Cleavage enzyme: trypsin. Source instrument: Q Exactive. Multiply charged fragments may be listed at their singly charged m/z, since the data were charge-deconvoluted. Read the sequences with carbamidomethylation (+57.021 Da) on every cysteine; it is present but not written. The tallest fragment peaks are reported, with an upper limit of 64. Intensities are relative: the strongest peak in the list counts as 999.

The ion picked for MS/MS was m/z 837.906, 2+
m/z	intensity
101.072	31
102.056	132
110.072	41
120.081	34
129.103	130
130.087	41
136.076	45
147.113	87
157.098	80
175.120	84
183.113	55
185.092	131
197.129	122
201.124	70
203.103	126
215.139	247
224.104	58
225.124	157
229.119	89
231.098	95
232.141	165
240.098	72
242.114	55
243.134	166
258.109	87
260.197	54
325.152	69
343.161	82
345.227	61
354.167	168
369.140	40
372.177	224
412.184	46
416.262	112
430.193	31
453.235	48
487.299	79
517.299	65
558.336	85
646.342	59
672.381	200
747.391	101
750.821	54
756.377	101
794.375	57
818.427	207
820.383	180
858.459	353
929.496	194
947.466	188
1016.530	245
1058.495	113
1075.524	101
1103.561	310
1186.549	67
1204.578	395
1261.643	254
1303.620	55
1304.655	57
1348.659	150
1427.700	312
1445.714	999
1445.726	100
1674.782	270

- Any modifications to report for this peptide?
  No modifications to list.

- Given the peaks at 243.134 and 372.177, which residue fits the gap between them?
  Delta = 129.043; match: glutamate (E) (residue mass 129.043).

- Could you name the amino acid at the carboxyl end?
  It is lysine (K).

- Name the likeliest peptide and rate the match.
  ELEVEQEATEQEIK
Estimated confidence: 0.99

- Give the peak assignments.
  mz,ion
147.113,y1 +K
260.197,y2 +I
517.299,y4 +QE
646.342,y5 +E
747.391,y6 +T
818.427,y7 +A
947.466,y8 +E
1075.524,y9 +Q
1204.578,y10 +E
243.134,b2 +EL
372.177,b3 +E
129.103,y1-H2O
130.087,y1-NH3
1058.495,y9-NH3
225.124,b2-H2O
354.167,b3-H2O
453.235,b4-H2O
102.056,a1
215.139,a2
430.193,internal QEAT
101.072,Q immonium

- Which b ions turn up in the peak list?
  b2 and b3.

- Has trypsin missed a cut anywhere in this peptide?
  It has none.